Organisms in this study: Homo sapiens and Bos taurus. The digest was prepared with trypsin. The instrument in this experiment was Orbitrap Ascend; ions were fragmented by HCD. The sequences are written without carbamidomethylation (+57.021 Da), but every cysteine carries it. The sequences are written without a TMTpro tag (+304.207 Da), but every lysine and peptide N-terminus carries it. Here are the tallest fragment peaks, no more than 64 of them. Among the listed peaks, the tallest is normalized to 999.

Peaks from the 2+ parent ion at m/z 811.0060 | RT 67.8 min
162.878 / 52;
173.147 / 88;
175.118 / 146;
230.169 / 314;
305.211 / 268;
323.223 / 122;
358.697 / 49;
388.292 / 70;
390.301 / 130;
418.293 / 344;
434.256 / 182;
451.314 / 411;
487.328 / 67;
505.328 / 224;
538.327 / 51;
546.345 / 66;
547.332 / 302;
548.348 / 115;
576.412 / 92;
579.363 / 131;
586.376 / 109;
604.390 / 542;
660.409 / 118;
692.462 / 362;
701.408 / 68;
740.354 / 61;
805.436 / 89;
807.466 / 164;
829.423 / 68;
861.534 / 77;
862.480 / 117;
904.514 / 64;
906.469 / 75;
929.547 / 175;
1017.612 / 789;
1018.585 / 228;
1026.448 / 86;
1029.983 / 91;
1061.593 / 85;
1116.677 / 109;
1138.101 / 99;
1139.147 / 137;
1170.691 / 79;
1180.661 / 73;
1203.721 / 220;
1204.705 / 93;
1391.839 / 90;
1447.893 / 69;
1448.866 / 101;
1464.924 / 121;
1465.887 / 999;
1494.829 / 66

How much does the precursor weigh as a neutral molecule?
Multiplying (m/z − 1.00728) by 2 gives a neutral mass of 1619.997 Da.

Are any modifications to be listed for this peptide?
No, there is none to report.

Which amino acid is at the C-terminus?
Lysine, K.

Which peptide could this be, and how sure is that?
ISVPIDLQK
Match confidence: 0.99

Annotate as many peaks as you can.
451.31 -> y1, 1017.61 -> y6, 1116.68 -> y7, 1203.72 -> y8, 418.29 -> b1, 505.33 -> b2, 604.39 -> b3, 929.55 -> b6, 1170.69 -> b8, 586.38 -> b3-18, 390.30 -> a1, 305.21 -> intact tag